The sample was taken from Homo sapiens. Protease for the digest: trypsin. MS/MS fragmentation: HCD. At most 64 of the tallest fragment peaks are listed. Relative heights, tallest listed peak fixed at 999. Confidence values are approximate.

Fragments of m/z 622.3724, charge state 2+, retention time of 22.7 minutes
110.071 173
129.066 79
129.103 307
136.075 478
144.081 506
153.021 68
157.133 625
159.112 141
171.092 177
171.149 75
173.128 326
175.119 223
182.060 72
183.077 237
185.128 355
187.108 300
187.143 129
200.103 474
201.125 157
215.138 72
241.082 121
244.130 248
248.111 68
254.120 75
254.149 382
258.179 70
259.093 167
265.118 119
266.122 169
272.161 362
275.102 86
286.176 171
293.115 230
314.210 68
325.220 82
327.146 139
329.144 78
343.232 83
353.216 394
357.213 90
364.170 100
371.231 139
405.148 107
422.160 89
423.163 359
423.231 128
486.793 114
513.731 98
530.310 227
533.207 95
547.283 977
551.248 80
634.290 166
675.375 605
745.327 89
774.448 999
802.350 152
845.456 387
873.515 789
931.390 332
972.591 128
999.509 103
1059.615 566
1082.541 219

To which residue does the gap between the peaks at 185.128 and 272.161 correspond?
With a residue mass of 87.032, serine (S) matches the gap of 87.033.

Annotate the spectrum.
157.133 -> a2; 159.112 -> int(SV-CO); 173.128 -> int(IS-CO); 175.119 -> y1; 185.128 -> b2; 187.108 -> int(SV); 201.125 -> int(IS); 254.149 -> b3-H2O; 272.161 -> b3; 286.176 -> int(SVV); 343.232 -> a4; 353.216 -> b4-H2O; 371.231 -> b4; 486.793 -> y9++; 530.310 -> y10++; 547.283 -> y5; 675.375 -> y6; 774.448 -> y7; 873.515 -> y8; 972.591 -> y9; 1059.615 -> y10

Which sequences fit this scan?
AISVVVKPSSTR (very high, 99%)